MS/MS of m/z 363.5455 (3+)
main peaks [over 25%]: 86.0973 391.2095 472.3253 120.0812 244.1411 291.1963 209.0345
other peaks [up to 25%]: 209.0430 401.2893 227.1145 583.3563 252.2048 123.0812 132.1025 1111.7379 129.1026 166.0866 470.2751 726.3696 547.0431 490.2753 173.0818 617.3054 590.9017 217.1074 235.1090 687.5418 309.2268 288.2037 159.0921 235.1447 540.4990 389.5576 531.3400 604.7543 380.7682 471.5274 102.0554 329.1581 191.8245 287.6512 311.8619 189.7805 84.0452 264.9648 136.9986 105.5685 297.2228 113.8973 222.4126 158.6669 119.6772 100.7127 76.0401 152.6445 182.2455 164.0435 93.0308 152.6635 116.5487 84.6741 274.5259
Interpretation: SRFPEALRL
ID confidence: near certain, 99%
Modifications: none | Calculated mass: 1087.6138 Da | Precursor error: +0.8 ppm | Matched intensity: 57% | Backbone bonds with an ion: 6 of 8 | Species: Homo sapiens
Peaks accounted for:
132.1025 → y1
288.2037 → y2
401.2893 → y3
472.3253 → y4
244.1411 → b2
391.2095 → b3
617.3054 → b5
583.3563 → y5-H2O
227.1145 → b2-NH3
470.2751 → internal EALR
84.0452 → Imm-E-H2O
86.0973 → Imm-L/I
102.0554 → Imm-E
120.0812 → Imm-F

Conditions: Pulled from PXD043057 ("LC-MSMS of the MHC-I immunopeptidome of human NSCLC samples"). Sampled organism(s): Homo sapiens. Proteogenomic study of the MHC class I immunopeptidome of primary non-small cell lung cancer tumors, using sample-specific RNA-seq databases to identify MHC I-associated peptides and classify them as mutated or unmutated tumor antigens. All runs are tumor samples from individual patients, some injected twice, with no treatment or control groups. Sample details: material: lung tumor tissue; clinical group: non-small cell lung carcinoma; extract: MHC class I immunoprecipitation (W6/32), eluted peptides. Was there a digestion step? No, the peptides were measured without protease treatment. The mass spectrometer was orbitrap.